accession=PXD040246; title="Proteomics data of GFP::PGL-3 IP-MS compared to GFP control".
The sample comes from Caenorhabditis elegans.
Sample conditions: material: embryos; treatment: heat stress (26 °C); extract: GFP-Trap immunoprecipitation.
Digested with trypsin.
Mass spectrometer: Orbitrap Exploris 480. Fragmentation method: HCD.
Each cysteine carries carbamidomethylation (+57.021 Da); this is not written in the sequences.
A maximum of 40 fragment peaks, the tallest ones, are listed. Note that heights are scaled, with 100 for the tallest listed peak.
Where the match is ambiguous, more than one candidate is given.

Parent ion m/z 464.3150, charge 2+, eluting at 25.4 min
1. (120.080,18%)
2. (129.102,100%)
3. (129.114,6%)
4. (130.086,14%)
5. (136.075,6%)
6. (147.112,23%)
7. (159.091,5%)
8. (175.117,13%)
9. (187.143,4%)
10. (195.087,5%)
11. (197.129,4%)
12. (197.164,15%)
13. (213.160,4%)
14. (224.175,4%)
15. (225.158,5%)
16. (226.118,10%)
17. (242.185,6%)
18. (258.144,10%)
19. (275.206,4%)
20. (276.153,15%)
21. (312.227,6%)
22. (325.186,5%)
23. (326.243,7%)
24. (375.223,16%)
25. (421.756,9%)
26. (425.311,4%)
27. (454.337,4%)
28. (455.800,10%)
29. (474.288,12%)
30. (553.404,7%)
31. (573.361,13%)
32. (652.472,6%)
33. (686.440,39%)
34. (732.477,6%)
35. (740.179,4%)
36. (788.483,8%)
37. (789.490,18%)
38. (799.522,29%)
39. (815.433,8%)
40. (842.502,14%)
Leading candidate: KLLVVVEK (confidence 99%)
Modified residues: none; Mass error: -1.1 ppm; Backbone bonds with an ion: 7 of 7; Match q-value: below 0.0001; From protein: Cullin-associated NEDD8-dissociated protein 1 (cand-1, G5ED41); Location: 594-601; Neutral mass: 926.615 Da; Residues whose order the peaks leave open: none
Assigned peaks: 129.10 [y(1)-H2O] | 686.44 [y(6)] | 799.52 [y(7)] | 147.11 [y(1)] | 375.22 [y(3)] | 276.15 [y(2)] | 130.09 [y(1)-NH3] | 573.36 [y(5)] | 474.29 [y(4)] | 258.14 [y(2)-H2O] | 455.80 [p-NH3 2+] | 553.40 [b(5)] | 326.24 [internal-LLV] | 242.19 [b(2)] | 312.23 [internal-LVV] | 652.47 [b(6)] | 225.16 [b(2)-NH3] | 425.31 [internal-LLVV] | 224.18 [b(2)-H2O] | 213.16 [internal-LV] | 454.34 [b(4)]